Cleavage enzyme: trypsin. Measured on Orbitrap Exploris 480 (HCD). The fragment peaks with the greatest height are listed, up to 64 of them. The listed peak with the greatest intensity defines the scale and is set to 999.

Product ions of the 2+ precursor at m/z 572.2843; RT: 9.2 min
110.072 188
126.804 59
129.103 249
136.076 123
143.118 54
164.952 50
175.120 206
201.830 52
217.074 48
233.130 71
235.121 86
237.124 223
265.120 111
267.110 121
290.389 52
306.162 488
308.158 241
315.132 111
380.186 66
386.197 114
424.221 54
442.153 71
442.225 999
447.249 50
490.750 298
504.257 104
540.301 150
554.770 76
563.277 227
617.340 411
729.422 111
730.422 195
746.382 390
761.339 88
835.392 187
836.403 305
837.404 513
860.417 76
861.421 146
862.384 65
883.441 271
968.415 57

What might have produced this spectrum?
YPHELSGGQR
Assignment confidence: secure

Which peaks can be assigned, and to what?
imm(H) 110.072
imm(Y) 136.076
y1 175.120
a2 233.130
internal-PH 235.121
internal-HE 267.110
y8^2 442.225
y9^2 490.750
y5 504.257
precursor-H2O^2 563.277
y6 617.340
y7 746.382
y8 883.441

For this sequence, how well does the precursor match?
We calculate m/z 572.2807, so the error is +6.3 ppm.

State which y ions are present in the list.
y1, y5, y6, y7, y8 and y9.